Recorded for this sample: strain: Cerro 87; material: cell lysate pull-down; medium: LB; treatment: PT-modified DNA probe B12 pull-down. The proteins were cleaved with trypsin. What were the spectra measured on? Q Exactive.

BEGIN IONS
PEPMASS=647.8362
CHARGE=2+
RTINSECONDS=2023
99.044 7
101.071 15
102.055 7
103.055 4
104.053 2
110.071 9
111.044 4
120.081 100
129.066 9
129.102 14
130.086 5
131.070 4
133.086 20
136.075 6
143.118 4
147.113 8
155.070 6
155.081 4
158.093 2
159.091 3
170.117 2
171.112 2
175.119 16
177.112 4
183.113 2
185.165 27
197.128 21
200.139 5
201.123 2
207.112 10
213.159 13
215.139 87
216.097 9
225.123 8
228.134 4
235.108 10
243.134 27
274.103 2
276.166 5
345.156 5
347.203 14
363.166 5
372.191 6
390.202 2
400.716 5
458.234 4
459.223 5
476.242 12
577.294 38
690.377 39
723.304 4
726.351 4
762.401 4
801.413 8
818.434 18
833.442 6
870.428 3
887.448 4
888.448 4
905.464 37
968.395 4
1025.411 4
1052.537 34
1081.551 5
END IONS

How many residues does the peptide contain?
Length: 11 residues.

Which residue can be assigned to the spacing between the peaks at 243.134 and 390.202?
Here the gap is 147.068, a match for phenylalanine (F) with its residue mass of 147.068.

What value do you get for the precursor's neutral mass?
Multiplying (m/z − 1.00728) by 2 gives a neutral mass of 1293.658 Da.

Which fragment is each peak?
175.119	y1 +R
276.166	y2 +T
347.203	y3 +A
476.242	y4 +E
577.294	y5 +T
690.377	y6 +L
818.434	y7 +Q
905.464	y8 +S
1052.537	y9 +F
243.134	b2 +EI
390.202	b3 +F
158.093	y1-17
458.234	y4-18
400.716	y7-18^2
888.448	y8-17
225.123	b2-18
372.191	b3-18
459.223	b4-18
801.413	b7-18
102.055	a1
215.139	a2
207.112	internal-FS-28
216.097	internal-SQ
235.108	internal-FS
345.156	internal-FSQ-18
363.166	internal-FSQ
101.071	immonium Q
120.081	immonium F

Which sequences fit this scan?
EIFSQLTEATR
Assignment confidence: very high, 99%